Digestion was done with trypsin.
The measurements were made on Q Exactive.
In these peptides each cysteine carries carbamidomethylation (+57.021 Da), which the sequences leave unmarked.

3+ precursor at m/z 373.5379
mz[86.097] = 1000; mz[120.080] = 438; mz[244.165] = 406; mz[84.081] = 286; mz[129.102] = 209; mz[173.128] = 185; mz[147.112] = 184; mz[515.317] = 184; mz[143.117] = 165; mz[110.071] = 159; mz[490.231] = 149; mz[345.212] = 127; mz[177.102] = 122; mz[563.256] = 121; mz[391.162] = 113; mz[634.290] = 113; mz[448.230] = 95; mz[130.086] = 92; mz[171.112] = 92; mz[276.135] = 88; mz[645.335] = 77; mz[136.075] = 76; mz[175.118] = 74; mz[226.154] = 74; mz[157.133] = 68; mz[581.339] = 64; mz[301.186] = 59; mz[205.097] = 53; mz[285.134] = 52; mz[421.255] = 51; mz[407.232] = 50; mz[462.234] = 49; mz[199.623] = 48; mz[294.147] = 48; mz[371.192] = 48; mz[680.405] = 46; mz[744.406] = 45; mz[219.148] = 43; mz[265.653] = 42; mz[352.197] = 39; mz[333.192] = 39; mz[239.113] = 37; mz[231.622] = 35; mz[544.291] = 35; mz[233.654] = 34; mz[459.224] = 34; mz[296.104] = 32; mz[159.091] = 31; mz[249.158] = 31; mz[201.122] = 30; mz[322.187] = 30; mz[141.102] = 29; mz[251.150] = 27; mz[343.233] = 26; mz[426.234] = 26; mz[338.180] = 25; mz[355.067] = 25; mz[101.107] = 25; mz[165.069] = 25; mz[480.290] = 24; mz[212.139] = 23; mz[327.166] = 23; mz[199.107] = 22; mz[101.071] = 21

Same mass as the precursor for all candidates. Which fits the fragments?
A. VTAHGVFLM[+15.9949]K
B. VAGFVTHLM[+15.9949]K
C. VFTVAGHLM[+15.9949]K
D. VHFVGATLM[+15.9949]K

B

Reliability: 0.99
Peak annotations: Imm-K-NH3 at 84.081 | Imm-L/I at 86.097 | Imm-K at 101.107 | Imm-H at 110.071 | Imm-F at 120.080 | y1-H2O at 129.102 | y1-NH3 at 130.086 | a2 at 143.117 | y1 at 147.112 | b2 at 171.112 | y2 at 294.147 | VTH internal at 338.180 | y3-CH4SO at 343.233 | THL internal at 352.197 | y3 at 407.232 | y4-CH4SO at 480.290 | y4 at 544.291 | y5-CH4SO at 581.339 | y5 at 645.335 | y6-CH4SO at 680.405 | y6 at 744.406
Likely co-fragmented peptide: M[+15.9949]KDVLGITPK/3 at m/z 373.21, with y2 at 244.165 | b2 at 276.135 | y3 at 345.212 | b3 at 391.162 | b4 at 490.231 | y5 at 515.317